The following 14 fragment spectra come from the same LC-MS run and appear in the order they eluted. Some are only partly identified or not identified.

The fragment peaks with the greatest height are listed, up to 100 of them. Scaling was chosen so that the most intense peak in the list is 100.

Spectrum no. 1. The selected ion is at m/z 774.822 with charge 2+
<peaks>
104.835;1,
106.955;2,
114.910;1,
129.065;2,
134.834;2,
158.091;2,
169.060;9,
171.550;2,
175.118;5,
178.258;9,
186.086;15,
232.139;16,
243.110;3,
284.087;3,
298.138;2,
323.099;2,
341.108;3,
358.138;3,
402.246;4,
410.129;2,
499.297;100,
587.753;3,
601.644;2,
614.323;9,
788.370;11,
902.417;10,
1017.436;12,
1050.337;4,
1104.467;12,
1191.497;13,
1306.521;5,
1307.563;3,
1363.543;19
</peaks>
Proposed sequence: GQGDSSDNC[+71.0371]DPGLGR
Confidence: high, 90%
Peak annotations:
ion	m/z
y1	175.118
y2	232.139
y4	402.246
y5	499.297
y6	614.323
y7	788.370
y8	902.417
y9	1017.436
y10	1104.467
y11	1191.497
y12	1306.521
y13	1363.543
b2	186.086
b3	243.110
b4	358.138
b10	1050.337
b2-NH3	169.060
b4-NH3	341.108
a2	158.091

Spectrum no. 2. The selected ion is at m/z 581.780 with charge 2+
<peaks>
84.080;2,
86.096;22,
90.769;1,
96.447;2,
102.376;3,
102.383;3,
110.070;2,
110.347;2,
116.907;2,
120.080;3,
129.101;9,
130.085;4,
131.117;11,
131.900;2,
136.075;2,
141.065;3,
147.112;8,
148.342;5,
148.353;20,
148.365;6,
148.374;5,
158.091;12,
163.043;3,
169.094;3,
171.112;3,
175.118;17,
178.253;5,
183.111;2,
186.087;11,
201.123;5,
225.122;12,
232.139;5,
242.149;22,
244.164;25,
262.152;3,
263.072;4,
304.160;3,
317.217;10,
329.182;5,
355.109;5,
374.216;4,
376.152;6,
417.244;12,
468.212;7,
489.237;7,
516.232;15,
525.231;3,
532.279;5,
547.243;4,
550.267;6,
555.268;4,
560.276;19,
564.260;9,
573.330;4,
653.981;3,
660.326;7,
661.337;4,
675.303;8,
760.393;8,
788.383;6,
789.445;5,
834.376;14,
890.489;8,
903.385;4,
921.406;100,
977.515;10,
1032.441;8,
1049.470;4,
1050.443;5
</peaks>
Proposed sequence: IQSC[+71.0371]QDLER
Confidence: high, 90%
Peak annotations:
ion	m/z
y1	175.118
y2	304.160
y3	417.244
y4	532.279
y5	660.326
y6	834.376
y7	921.406
y8	1049.470
y8(2+)	525.231
b2	242.149
b3	329.182
y1-NH3	158.091
y7-H2O	903.385
y8-NH3	1032.441
y8-H2O(2+)	516.232
b2-NH3	225.122
imm L/I	86.096

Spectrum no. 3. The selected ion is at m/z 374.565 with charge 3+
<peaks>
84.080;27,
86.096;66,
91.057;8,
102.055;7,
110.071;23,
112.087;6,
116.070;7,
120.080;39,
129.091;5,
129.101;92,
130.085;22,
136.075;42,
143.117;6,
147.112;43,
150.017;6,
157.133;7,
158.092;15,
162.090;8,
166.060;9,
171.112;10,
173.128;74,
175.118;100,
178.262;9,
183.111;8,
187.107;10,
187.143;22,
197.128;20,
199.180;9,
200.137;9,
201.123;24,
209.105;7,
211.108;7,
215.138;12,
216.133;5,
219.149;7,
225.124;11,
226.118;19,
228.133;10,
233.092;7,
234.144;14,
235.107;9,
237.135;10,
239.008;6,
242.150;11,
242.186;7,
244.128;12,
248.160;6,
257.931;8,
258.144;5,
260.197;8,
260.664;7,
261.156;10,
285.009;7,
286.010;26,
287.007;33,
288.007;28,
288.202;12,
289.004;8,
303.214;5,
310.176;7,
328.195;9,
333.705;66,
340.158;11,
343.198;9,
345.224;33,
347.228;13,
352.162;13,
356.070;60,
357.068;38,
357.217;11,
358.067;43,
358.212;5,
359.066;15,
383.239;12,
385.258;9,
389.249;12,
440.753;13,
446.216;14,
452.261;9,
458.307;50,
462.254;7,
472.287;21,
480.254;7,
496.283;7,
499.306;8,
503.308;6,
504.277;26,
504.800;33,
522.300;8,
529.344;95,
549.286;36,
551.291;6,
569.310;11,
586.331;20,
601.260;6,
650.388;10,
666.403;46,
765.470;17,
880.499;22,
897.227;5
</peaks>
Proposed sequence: IKDVHAIGIR
Confidence: very high, 99%
Mods: none | Formula: C50H88N16O13 | Monoisotopic mass: 1120.6717 Da | Backbone bonds with an ion: 9 of 9 | Order not fixed by the main ion series: none
Peak annotations:
ion	m/z
y1	175.118
y2	288.202
y3	345.224
y4	458.307
y5	529.344
y6	666.403
y6(2+)	333.705
y7	765.470
y7(2+)	383.239
y8	880.499
y8(2+)	440.753
y9(2+)	504.800
b2	242.186
y1-NH3	158.092
y3-NH3	328.195
y9-NH3(2+)	496.283
AIG internal	242.150
KDV internal	343.198
DVH internal	352.162
KDVH internal	480.254
imm K-NH3	84.080
imm L/I	86.096
imm H	110.071
imm R-NH3	112.087

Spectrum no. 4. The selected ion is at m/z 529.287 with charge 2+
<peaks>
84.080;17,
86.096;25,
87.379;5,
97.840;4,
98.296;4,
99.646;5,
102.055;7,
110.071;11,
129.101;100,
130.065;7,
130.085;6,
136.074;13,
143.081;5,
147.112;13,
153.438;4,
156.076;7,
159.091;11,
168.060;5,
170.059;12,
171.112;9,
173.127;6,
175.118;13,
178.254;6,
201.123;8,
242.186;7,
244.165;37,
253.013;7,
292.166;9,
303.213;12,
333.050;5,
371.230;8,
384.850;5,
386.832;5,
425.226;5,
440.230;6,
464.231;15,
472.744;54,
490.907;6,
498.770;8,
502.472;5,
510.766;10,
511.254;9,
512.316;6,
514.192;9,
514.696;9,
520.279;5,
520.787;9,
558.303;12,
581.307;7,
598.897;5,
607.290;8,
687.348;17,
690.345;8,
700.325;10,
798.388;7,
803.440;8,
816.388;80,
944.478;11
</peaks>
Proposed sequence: IKEEWQPK
Confidence: very high, 99%
Mods: none | Formula: C49H76N12O14 | Monoisotopic mass: 1056.5604 Da | Backbone bonds with an ion: 6 of 7 | Order not fixed by the main ion series: W5-Q6
Peak annotations:
ion	m/z
y1	147.112
y2	244.165
y4	558.303
y5	687.348
y6	816.388
y7	944.478
y7(2+)	472.744
b2	242.186
b3	371.230
y1-H2O	129.101
y1-NH3	130.085
y7-NH3(2+)	464.231
precursor-H2O(2+)	520.279
imm K-NH3	84.080
imm L/I	86.096
imm E	102.055
imm W	159.091

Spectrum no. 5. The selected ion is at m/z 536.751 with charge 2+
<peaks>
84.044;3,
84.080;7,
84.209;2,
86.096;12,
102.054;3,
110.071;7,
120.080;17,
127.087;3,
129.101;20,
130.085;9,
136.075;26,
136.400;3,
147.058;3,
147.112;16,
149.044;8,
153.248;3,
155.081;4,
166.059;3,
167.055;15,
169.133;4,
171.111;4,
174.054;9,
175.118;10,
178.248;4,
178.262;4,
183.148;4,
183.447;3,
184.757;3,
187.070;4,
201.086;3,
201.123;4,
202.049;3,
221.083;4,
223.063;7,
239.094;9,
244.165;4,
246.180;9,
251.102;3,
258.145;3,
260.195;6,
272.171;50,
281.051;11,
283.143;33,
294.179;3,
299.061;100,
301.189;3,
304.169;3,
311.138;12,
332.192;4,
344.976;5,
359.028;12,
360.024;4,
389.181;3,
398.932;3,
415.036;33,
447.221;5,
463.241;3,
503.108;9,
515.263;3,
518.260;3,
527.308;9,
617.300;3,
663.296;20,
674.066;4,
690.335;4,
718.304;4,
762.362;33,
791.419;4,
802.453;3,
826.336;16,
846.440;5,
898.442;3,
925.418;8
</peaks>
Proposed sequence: FYVTDDQGK
Confidence: very high, 98%
Mods: none | Formula: C48H69N11O17 | Monoisotopic mass: 1071.4873 Da | Backbone bonds with an ion: 6 of 8 | Order not fixed by the main ion series: T4-D5, Q7-G8
Peak annotations:
ion	m/z
y1	147.112
y3	332.192
y4	447.221
y6	663.296
y7	762.362
y8	925.418
b2	311.138
y1-H2O	129.101
y1-NH3	130.085
a2	283.143
imm Q-NH3	84.044
imm K-NH3	84.080
imm F	120.080
imm Y	136.075

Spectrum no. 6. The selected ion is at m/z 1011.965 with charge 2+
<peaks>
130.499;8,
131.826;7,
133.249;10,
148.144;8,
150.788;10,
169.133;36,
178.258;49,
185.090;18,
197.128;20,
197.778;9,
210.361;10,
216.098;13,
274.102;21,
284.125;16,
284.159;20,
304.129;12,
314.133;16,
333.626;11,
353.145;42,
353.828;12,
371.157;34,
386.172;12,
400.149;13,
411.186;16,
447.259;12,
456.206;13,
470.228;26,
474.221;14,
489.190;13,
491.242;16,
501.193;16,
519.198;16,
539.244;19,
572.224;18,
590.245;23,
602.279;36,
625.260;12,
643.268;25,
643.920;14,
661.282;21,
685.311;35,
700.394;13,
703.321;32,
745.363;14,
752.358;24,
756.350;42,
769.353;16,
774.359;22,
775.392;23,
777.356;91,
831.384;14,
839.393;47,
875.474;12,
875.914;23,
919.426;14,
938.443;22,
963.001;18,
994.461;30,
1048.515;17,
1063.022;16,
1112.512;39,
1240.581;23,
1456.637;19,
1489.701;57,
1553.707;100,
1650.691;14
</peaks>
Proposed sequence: DASPVPSEQSSVSSAM[+15.9949]SNVK
Confidence: very high, 99%
Mods: oxidation on M16 | Formula: C81H135N23O35S | Monoisotopic mass: 2021.9212 Da | Backbone bonds with an ion: 11 of 19 | Order not fixed by the main ion series: D1-S3, S14-M16, S17-K20
Peak annotations:
ion	m/z
y4	447.259
y7	752.358
y8	839.393
y9	938.443
y11	1112.512
y12	1240.581
y13(2+)	685.311
y14	1456.637
y15	1553.707
y15(2+)	777.356
b3	274.102
b4	371.157
b5	470.228
y8-CH4SO	775.392
y15-CH4SO	1489.701
b4-H2O	353.145
SPV internal	284.159
PSE internal	314.133

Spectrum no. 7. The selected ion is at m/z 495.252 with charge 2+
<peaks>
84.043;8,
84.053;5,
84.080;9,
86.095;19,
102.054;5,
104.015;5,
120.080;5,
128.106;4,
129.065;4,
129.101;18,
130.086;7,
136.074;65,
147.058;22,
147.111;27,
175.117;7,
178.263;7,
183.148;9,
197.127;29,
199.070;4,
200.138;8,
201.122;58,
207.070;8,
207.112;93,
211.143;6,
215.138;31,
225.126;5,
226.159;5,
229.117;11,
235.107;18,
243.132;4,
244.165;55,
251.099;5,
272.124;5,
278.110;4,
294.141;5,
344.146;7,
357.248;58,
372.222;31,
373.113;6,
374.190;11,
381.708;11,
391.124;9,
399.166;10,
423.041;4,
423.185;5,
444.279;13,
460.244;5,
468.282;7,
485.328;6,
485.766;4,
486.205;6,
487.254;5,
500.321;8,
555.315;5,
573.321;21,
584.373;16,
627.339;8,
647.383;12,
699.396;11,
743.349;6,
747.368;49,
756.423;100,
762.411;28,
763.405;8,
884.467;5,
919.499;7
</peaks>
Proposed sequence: EIC[+71.0371]ESLPK
Confidence: high, 90%
Peak annotations:
ion	m/z
y1	147.111
y2	244.165
y3	357.248
y4	444.279
y5	573.321
y6	747.368
y6(2+)	374.190
b2	243.132
y1-H2O	129.101
y1-NH3	130.086
y5-H2O	555.315
b3-H2O	399.166
a1	102.054
a2	215.138
C[+71.0371]ES-H2O internal	373.113
C[+71.0371]ES internal	391.124
imm E-H2O	84.043
imm K-NH3	84.080
imm L/I	86.095

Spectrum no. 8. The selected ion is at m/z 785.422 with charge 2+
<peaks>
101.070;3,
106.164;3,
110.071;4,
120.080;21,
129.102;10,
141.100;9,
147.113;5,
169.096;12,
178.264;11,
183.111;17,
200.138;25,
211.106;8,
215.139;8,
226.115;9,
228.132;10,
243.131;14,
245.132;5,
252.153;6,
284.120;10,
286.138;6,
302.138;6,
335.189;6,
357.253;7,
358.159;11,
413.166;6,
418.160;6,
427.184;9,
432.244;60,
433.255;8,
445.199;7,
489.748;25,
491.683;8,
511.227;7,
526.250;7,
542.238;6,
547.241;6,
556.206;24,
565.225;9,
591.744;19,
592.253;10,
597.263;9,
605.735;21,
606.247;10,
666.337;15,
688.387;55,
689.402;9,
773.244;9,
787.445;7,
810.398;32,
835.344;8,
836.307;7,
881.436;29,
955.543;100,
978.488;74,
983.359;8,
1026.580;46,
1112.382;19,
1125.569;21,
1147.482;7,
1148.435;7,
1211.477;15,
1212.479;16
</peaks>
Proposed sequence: LEDSVAPAVPTETIK
Confidence: very high, 99%
Mods: none | Formula: C69H116N16O25 | Monoisotopic mass: 1568.8298 Da | Backbone bonds with an ion: 8 of 14 | Order not fixed by the main ion series: L1-E2, P7-A8, P10-I14
Peak annotations:
ion	m/z
y1	147.113
y6	688.387
y7	787.445
y9	955.543
y10	1026.580
b2	243.131
b3	358.159
b4	445.199
y1-H2O	129.102
b4-H2O	427.184
b5-H2O	526.250
a2	215.139

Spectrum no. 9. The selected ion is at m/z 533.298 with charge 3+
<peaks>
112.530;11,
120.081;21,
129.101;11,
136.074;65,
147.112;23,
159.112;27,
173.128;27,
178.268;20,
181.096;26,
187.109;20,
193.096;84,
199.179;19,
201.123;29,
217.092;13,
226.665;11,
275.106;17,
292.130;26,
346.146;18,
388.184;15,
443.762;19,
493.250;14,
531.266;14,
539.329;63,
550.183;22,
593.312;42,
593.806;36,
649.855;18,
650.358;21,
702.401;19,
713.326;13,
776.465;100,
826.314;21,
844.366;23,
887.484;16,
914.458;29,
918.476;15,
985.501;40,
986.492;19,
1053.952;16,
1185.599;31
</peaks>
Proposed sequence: VSLISIADEHSSVIK
Confidence: high, 90%
Mods: none | Formula: C70H120N18O24 | Monoisotopic mass: 1596.8723 Da | Backbone bonds with an ion: 6 of 14 | Order not fixed by the main ion series: V1-S2, S5-I6, D8-I14
Peak annotations:
ion	m/z
y1	147.112
y8	914.458
y9	985.501
y9(2+)	493.250
y11	1185.599
y11(2+)	593.312
y12(2+)	649.855
b2	187.109
a2	159.112
y12(2+)+i	650.358

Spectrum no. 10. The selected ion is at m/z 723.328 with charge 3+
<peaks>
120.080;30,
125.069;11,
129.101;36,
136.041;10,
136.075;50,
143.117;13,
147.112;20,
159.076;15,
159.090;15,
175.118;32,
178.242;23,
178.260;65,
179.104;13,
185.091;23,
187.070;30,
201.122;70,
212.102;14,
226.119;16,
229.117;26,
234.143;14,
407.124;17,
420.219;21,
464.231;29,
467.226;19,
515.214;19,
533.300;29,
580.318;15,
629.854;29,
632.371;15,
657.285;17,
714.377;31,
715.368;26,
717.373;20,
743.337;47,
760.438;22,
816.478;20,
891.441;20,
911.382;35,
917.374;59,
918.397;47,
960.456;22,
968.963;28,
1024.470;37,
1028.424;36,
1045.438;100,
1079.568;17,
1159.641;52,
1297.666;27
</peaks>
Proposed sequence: DIDKYEM[+15.9949]LVQC[+71.0371]FEYER
Confidence: high, 90%
Peak annotations:
ion	m/z
y1	175.118
y3	467.226
y5	743.337
y6	917.374
y7	1045.438
b2	229.117
b7	911.382
b8	1024.470
y7-NH3	1028.424
a2	201.122
imm F	120.080
imm Y	136.075

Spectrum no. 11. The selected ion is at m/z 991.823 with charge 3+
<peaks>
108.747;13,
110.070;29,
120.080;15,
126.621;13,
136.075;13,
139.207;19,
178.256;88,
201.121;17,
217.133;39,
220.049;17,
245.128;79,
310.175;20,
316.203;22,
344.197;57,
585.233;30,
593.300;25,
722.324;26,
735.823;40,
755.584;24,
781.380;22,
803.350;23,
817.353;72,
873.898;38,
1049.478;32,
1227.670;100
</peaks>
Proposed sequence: GQDFHIAGESYAGHYIPVFASEILSHK
Confidence: low, 60%
Other candidates: anything else, low, 40%
Peak annotations:
ion	m/z
y11	1227.670
b5	585.233
b14(2+)	735.823
b15(2+)	817.353
b16(2+)	873.898
PVF internal	344.197
imm H	110.070
imm F	120.080
imm Y	136.075

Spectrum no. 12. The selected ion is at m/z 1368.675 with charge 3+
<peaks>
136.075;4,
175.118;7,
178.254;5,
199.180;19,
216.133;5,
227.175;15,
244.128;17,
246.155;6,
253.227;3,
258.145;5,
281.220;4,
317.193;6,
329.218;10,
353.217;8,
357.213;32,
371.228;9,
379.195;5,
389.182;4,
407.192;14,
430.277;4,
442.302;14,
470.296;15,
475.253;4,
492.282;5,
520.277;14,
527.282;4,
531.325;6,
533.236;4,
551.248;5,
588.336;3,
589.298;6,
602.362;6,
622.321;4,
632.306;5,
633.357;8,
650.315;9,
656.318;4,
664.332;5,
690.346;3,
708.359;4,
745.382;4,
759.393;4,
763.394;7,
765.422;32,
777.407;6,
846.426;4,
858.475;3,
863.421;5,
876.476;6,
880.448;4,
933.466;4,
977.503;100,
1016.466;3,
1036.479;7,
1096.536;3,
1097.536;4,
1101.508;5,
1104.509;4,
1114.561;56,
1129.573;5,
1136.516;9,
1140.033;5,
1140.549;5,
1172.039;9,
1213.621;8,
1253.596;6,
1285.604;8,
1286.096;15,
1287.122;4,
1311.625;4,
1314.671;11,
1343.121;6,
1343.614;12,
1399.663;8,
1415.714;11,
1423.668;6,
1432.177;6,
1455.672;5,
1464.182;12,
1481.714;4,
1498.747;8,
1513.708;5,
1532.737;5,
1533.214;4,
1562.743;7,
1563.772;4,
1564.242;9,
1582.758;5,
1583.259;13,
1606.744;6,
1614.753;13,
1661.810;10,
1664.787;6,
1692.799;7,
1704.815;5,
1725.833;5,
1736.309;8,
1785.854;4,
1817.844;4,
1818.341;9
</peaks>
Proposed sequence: IISGVYSGVTTVELDNLAAETC[+71.0371]AYM[+15.9949]TTVHPDYATLAAR
Confidence: high, 90%
Peak annotations:
ion	m/z
y1	175.118
y2	246.155
y3	317.193
y4	430.277
y5	531.325
y6	602.362
y7	765.422
y8	880.448
y9	977.503
y10	1114.561
y11	1213.621
y12	1314.671
y13	1415.714
y13(2+)	708.359
y14	1562.743
y15	1725.833
y15(2+)	863.421
y18(2+)	1036.479
y20(2+)	1136.516
y21(2+)	1172.039
y23(2+)	1285.604
y24(2+)	1343.121
y25(2+)	1399.663
y26(2+)	1464.182
y27(2+)	1513.708
y29(2+)	1614.753
y31(2+)	1692.799
y32(2+)	1736.309
y33(2+)	1817.844
b2	227.175
b4	371.228
b5	470.296
b6	633.357
b8	777.407
b9	876.476
b29(2+)	1564.242
y10-H2O	1096.536
y10-NH3	1097.536
y21-CH4SO(2+)	1140.033
y23-CH4SO(2+)	1253.596
y26-CH4SO(2+)	1432.177
y26-NH3(2+)	1455.672
y27-CH4SO(2+)	1481.714
y29-CH4SO(2+)	1582.758
y33-CH4SO(2+)	1785.854
b4-H2O	353.217
b8-H2O	759.393
b9-H2O	858.475
a2	199.180
a5	442.302
SGV internal	244.128
ISG internal	258.145
ISGV internal	357.213
SGVY internal	407.192
imm Y	136.075
y23(2+)+i	1286.096
y24(2+)+i	1343.614
y29-CH4SO(2+)+i	1583.259
y33(2+)+i	1818.341

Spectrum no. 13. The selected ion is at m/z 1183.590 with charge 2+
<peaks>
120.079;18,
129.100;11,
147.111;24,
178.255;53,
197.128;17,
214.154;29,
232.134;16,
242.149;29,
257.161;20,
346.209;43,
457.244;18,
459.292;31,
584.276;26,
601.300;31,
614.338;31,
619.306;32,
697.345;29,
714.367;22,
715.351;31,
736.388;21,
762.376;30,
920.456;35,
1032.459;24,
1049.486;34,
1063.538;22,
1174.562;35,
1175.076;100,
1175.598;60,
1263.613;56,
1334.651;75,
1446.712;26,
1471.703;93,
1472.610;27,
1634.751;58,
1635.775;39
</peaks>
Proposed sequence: QIFETIYHATLEASC[+71.0371]ELAQK
Confidence: high, 90%
Peak annotations:
ion	m/z
y1	147.111
y3	346.209
y4	459.292
y6	762.376
y8	920.456
y9	1049.486
y11	1263.613
y12	1334.651
y13	1471.703
y14	1634.751
b2	242.149
b5	619.306
b12	1446.712
y1-H2O	129.100
y2-H2O	257.161
y9-NH3	1032.459
b5-H2O	601.300
b6-H2O	714.367
b12-NH3(2+)	715.351
a2	214.154
precursor-H2O(2+)	1174.562
precursor-NH3(2+)	1175.076
imm F	120.079

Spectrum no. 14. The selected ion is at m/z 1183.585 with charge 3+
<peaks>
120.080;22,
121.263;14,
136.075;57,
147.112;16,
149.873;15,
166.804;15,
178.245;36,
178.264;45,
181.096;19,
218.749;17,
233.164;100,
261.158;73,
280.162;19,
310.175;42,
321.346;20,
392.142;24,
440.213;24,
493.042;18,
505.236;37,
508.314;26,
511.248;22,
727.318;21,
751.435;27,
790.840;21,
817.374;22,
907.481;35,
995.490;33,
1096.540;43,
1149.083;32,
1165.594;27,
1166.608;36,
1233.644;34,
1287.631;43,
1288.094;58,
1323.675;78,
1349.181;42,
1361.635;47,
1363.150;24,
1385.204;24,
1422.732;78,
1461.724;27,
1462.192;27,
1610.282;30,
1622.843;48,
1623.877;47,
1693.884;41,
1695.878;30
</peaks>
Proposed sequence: LFEDYNATEGLYYYLASLVNLTEDKDVVYK
Confidence: high, 90%
Mods: none | Formula: C165H242N34O53 | Monoisotopic mass: 3547.7286 Da | Backbone bonds with an ion: 13 of 29 | Order not fixed by the main ion series: L1-F2, E3-D4, Y5-E9, G10-L15, S17-L18, N20-L21, E23-D24, K25-D26
Peak annotations:
ion	m/z
y1	147.112
y2	310.175
y4	508.314
y6	751.435
y8	995.490
y9	1096.540
y11	1323.675
y12	1422.732
y14	1622.843
y15	1693.884
y21(2+)	1233.644
b2	261.158
b4	505.236
a2	233.164
FED internal	392.142
LYY internal	440.213
imm F	120.080
imm Y	136.075

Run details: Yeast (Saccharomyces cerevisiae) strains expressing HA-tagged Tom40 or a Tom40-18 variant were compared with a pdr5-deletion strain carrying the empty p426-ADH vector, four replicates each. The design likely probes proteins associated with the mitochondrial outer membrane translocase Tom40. Experimental condition: organism: Saccharomyces cerevisiae. Protease: trypsin. Which fragmentation method? HCD.